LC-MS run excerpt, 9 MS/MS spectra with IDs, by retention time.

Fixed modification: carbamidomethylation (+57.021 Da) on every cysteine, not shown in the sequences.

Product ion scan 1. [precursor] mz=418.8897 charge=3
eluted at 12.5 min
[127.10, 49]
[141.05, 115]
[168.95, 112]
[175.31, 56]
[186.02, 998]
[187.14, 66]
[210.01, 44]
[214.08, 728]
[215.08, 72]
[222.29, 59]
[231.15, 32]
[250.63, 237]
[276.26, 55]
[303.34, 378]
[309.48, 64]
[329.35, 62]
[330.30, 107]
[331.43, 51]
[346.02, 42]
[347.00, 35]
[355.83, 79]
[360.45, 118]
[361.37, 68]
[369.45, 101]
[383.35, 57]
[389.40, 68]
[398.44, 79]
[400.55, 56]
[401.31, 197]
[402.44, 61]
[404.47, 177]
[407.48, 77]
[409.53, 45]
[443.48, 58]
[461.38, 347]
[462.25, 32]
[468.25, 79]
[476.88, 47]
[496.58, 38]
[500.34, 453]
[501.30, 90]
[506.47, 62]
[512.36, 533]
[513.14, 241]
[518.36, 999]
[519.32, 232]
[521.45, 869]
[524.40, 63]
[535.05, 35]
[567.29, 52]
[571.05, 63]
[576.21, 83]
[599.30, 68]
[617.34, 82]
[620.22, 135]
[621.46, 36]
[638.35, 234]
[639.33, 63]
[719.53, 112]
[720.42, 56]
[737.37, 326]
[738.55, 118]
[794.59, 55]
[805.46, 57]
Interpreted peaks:
  175.31 y1
  303.34 y3
  404.47 y4
  461.38 y5
  518.36 y6
  617.34 y7
  805.46 y9
  521.45 y11++
  571.05 y12++
  214.08 b2
  638.35 b6
  737.37 b7
  369.45 b7++
  794.59 b8
  476.88 b10++
  719.53 b7-H2O
  360.45 b7-H2O++
  186.02 a2
  462.25 y5 13C
  519.32 y6 13C
  639.33 b6 13C
  720.42 b7-H2O 13C
  738.55 b7 13C
First choice: NVVHTSVGGTGAR
ID confidence: near certain, 99%
Modifications: none | Theoretical neutral mass: 1253.6476 Da | Precursor error: -0.3 ppm | Protein match: Secreted protein (SLIV_23230, A0ABN4DXZ7) | Precursor neutral mass: 1253.647 Da

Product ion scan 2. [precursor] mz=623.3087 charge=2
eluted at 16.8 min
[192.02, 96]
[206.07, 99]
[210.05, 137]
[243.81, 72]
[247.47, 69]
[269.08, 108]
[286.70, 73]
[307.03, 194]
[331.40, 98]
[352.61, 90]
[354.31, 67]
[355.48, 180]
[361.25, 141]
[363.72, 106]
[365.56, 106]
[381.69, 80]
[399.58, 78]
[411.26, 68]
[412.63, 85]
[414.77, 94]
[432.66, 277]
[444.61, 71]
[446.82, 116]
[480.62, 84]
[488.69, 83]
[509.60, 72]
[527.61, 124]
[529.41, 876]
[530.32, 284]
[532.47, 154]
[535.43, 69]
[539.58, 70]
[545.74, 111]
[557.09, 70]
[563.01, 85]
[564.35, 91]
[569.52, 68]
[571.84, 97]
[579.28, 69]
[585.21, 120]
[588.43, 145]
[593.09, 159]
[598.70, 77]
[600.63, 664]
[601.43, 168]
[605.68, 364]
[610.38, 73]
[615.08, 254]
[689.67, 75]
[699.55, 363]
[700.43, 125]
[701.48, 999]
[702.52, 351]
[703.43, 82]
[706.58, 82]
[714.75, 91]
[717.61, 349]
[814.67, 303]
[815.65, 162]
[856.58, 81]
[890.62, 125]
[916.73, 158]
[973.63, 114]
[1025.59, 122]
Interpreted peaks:
  361.25 y3
  529.41 y5
  600.63 y6
  701.48 y7
  814.67 y8
  331.40 b4
  717.61 b8
  527.61 b6-H2O
  699.55 b8-H2O
  689.67 a8
  432.66 y4 or b5
  530.32 y5 13C
  601.43 y6 13C
  700.43 b8-H2O 13C
  702.52 y7 13C
  815.65 y8 13C
First choice: AGSDTLTAPAGER
ID confidence: near certain, 99%
Modifications: none | Theoretical neutral mass: 1244.5997 Da | Precursor error: +2.5 ppm | Protein match: Lipoprotein (SLIV_35570, A0ABM5RC99) | Precursor neutral mass: 1244.603 Da

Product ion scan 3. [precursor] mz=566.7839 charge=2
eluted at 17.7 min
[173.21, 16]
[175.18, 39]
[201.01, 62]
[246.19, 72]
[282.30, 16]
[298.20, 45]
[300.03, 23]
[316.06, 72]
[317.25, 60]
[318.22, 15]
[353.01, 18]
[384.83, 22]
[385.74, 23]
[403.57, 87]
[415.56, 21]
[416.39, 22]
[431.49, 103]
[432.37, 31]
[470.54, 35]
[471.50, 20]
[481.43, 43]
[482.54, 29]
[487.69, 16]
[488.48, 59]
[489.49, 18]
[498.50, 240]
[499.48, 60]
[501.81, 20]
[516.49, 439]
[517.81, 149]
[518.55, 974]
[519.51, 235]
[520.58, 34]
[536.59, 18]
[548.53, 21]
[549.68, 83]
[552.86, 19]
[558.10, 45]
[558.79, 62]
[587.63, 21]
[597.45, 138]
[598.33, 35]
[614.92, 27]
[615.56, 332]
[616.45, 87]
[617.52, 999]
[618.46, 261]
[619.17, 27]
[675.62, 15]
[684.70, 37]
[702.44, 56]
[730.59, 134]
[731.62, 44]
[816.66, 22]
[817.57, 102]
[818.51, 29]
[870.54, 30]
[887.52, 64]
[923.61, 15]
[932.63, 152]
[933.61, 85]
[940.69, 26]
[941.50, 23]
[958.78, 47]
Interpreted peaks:
  175.18 y1
  246.19 y2
  431.49 y4
  518.55 y5
  617.52 y6
  730.59 y7
  817.57 y8
  932.63 y9
  403.57 b4
  516.49 b5
  615.56 b6
  702.44 b7
  816.66 b8
  887.52 b9
  958.78 b10
  298.20 b3-H2O
  498.50 b5-H2O
  597.45 b6-H2O
  870.54 b9-NH3
  940.69 b10-H2O
  432.37 y4 13C
  499.48 b5-H2O 13C
  519.51 y5 13C
  598.33 b6-H2O 13C
  616.45 b6 13C
  618.46 y6 13C
  731.62 y7 13C
  818.51 y8 13C
  933.61 y9 13C
First choice: AEDSLVSNAAR
ID confidence: near certain, 99%
Modifications: none | Theoretical neutral mass: 1131.5520 Da | Precursor error: +1.1 ppm | Protein match: Secreted esterase (SLIV_22430, A0ABM5R5E8) | Precursor neutral mass: 1131.553 Da

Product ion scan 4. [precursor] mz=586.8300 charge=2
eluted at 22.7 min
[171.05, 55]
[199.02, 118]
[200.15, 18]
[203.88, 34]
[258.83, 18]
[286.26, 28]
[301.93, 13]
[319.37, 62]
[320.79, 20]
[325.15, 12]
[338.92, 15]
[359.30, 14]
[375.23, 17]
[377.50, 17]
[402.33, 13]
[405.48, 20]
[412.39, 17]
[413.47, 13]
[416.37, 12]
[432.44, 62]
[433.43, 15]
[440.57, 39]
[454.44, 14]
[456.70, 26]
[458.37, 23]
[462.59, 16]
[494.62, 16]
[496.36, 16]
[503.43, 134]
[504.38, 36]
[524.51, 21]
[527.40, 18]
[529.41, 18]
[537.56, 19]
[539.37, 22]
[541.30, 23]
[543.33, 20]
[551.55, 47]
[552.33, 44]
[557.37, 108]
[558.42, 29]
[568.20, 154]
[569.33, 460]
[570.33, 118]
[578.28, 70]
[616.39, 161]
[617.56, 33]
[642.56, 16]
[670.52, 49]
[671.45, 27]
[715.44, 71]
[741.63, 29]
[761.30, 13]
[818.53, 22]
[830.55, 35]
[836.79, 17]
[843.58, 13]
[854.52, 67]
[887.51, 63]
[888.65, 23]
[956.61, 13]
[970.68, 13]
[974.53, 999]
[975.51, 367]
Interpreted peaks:
  319.37 y3
  432.44 y4
  503.43 y5
  616.39 y6
  715.44 y7
  830.55 y8
  887.51 y9
  974.53 y10
  199.02 b2
  286.26 b3
  458.37 b5
  557.37 b6
  670.52 b7
  741.63 b8
  854.52 b9
  539.37 b6-H2O
  171.05 a2
  433.43 y4 13C
  504.38 y5 13C
  558.42 b6 13C
  617.56 y6 13C
  671.45 b7 13C
  888.65 y9 13C
  975.51 y10 13C
First choice: VVSGDVIALDGK
ID confidence: near certain, 99%
Modifications: none | Theoretical neutral mass: 1171.6449 Da | Precursor error: +0.5 ppm | Protein match: Succinate--CoA ligase [ADP-forming] subunit beta (sucC1, A0ABM5R129) | Precursor neutral mass: 1171.645 Da

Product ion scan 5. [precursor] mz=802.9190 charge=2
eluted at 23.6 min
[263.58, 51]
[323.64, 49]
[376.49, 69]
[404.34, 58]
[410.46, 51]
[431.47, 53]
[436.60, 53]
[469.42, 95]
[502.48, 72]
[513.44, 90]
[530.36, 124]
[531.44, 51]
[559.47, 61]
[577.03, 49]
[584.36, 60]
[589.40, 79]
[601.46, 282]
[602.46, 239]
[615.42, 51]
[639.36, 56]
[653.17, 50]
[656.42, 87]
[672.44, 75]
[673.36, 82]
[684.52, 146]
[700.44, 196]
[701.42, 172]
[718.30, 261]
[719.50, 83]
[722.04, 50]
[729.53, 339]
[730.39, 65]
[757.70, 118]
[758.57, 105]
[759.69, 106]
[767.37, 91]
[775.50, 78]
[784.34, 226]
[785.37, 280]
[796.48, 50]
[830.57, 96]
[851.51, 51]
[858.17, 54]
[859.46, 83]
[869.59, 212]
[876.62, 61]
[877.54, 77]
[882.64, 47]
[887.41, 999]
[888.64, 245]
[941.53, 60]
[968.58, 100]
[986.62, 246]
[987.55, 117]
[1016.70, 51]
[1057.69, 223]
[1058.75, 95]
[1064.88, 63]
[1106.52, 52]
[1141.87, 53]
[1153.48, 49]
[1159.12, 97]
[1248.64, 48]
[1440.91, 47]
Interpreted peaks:
  729.53 y7
  830.57 y8
  887.41 y9
  986.62 y10
  1057.69 y11
  718.30 b8
  775.50 b9
  876.62 b10
  869.59 y9-H2O
  968.58 y10-H2O
  530.36 b6-H2O
  601.46 b7-H2O
  700.44 b8-H2O
  859.46 b10-NH3
  1440.91 b16-H2O
  730.39 y7 13C
  987.55 y10 13C
  1058.75 y11 13C
First choice: NGGFATAVGTPDVVTAK
ID confidence: very likely, 90%
Modifications: none | Theoretical neutral mass: 1603.8206 Da | Precursor error: +1.8 ppm | Protein match: N-acetylmuramoyl-L-alanine amidase (SLIV_27125, A0ABM5R7J6) | Precursor neutral mass: 1603.823 Da

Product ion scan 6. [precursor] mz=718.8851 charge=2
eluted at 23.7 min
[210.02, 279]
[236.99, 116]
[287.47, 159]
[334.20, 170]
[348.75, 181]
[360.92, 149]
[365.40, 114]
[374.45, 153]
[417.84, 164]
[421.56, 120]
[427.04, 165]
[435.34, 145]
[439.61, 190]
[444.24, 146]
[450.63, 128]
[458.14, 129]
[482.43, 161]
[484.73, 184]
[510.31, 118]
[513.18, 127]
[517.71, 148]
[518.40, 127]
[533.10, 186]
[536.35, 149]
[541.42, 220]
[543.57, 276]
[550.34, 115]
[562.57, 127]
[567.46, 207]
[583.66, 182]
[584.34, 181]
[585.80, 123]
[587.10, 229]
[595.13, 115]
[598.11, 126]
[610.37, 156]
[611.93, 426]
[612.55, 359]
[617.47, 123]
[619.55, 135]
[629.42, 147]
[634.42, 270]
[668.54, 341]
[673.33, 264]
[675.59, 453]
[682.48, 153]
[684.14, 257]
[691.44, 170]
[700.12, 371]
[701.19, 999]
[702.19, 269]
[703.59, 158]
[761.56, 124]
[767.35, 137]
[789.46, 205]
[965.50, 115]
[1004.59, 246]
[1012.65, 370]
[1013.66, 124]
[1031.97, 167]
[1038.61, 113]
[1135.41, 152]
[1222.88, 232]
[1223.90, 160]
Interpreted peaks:
  767.35 y6
  1012.65 y9
  611.93 y11++
  668.54 y12++
  1013.66 y9 13C
First choice: TLPISGTYSELQK
ID confidence: very likely, 90%
Modifications: none | Theoretical neutral mass: 1435.7559 Da | Precursor error: -0.1 ppm | Protein match: Xaa-Pro aminopeptidase 1 (pepPI, P0A3Z2) | Precursor neutral mass: 1435.756 Da

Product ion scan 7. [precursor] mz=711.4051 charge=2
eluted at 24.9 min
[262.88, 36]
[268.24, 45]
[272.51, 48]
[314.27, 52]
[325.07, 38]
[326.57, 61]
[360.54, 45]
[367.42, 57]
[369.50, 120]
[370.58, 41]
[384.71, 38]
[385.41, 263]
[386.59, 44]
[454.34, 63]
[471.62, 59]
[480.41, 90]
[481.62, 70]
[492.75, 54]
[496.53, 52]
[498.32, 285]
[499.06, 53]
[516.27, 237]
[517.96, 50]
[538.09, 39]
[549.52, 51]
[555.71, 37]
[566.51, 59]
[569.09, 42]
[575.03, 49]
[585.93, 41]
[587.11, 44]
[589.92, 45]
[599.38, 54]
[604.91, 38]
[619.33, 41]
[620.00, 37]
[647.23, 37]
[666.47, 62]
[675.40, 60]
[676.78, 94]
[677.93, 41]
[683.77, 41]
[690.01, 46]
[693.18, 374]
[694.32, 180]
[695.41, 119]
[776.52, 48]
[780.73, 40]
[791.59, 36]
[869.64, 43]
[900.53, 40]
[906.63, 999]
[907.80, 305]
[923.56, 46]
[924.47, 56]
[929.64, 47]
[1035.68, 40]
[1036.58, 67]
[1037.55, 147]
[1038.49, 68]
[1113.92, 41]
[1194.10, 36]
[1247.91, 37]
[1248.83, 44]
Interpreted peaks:
  385.41 y3
  498.32 y4
  906.63 y8
  1035.68 y9
  516.27 b5
  924.47 b9
  1037.55 b10
  480.41 y4-H2O
  386.59 y3 13C
  907.80 y8 13C
  1038.49 b10 13C
First choice: ITTAEPDPVLPLR
ID confidence: near certain, 99%
Modifications: none | Theoretical neutral mass: 1420.7926 Da | Precursor error: +2.2 ppm | Protein match: Solute-binding lipoprotein (SLIV_05285, A0ABM5QWE4) | Precursor neutral mass: 1420.796 Da

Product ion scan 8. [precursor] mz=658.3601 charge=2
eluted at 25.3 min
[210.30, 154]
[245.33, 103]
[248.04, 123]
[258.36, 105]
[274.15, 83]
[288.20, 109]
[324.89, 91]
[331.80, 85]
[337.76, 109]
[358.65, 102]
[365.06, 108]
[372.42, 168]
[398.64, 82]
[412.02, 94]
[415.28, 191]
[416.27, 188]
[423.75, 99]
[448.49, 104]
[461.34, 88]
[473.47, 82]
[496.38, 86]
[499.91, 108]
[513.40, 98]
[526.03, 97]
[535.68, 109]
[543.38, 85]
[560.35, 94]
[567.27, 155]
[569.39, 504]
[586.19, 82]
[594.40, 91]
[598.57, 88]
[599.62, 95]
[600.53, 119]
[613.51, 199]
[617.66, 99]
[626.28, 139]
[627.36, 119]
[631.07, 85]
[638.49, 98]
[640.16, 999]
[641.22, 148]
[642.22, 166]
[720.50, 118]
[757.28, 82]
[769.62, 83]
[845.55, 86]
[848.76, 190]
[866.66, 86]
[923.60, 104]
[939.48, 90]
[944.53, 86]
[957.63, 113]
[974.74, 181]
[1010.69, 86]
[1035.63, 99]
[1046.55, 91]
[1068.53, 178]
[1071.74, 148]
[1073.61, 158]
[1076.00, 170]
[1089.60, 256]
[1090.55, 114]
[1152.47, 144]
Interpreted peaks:
  248.04 y2
  845.55 y7
  1089.60 y9
  586.19 b5
  1068.53 b9
  1090.55 y9 13C
First choice: LLDEDIQQLTK
ID confidence: very likely, 90%
Modifications: none | Theoretical neutral mass: 1314.7031 Da | Precursor error: +1.9 ppm | Protein match: ESAT-6-like protein (SLIV_09975, A0ABN4DNU5) | Precursor neutral mass: 1314.706 Da

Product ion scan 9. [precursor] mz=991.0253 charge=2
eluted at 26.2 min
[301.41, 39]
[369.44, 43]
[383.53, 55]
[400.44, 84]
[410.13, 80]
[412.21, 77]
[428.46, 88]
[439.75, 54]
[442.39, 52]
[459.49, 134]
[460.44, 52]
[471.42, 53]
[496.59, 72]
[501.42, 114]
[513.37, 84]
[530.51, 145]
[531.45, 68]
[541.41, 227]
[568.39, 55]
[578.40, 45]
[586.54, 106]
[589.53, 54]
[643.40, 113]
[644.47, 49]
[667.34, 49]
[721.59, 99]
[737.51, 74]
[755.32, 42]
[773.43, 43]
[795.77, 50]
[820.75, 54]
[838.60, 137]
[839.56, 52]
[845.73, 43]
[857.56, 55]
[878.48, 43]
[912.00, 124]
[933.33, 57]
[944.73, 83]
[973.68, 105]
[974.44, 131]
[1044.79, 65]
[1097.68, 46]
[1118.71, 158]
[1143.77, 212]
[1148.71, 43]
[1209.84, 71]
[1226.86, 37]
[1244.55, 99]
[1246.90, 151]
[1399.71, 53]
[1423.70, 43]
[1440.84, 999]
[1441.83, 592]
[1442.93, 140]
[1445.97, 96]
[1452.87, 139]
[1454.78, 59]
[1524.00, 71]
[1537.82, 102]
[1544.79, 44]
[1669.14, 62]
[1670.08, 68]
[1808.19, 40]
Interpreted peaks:
  459.49 y4
  530.51 y5
  643.40 y6
  1143.77 y11
  1244.55 y12
  1440.84 y14
  1669.14 y16
  428.46 b5
  541.41 b6
  737.51 b8
  838.60 b9
  1209.84 b13
  442.39 y4-NH3
  1226.86 y12-H2O
  410.13 b5-H2O
  820.75 b9-H2O
  400.44 a5
  513.37 a6 or y5-NH3
  460.44 y4 13C
  531.45 y5 13C
  644.47 y6 13C
  839.56 b9 13C
  1441.83 y14 13C
  1670.08 y16 13C
First choice: AGIADIPVTGQDAELAGVQR
ID confidence: very likely, 90%
Modifications: none | Theoretical neutral mass: 1980.0276 Da | Precursor error: +4.3 ppm | Protein match: Solute-binding protein (SLIV_08090, A0ABM5QZ51) | Precursor neutral mass: 1980.036 Da

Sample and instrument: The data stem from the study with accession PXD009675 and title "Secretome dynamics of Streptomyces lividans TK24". Sample species: Streptomyces lividans TK24. The study follows how the secreted proteome of Streptomyces lividans TK24 changes with growth medium and growth phase. Cultures were grown in minimal medium, minimal medium with casamino acids, nutrient broth or phage medium. Culture supernatants were sampled in mid-log, late-log and stationary phase, with biological replicates. Culture supernatant filtered, proteins precipitated with TCA/acetone; in-solution digestion (MM, MMCAS) or in-gel digestion (NB, Ph); peptides analysed on Orbitrap Q Exactive / LTQ Orbitrap Velos. Experimental condition: strain: TK24; material: culture supernatant (secretome); medium: minimal medium; time: late-log exponential phase; method: in-solution digestion. The protein sample was treated with trypsin for digestion. Method used for fragmentation: CID. Fragments were measured at unit resolution, so match them within 0.5 m/z.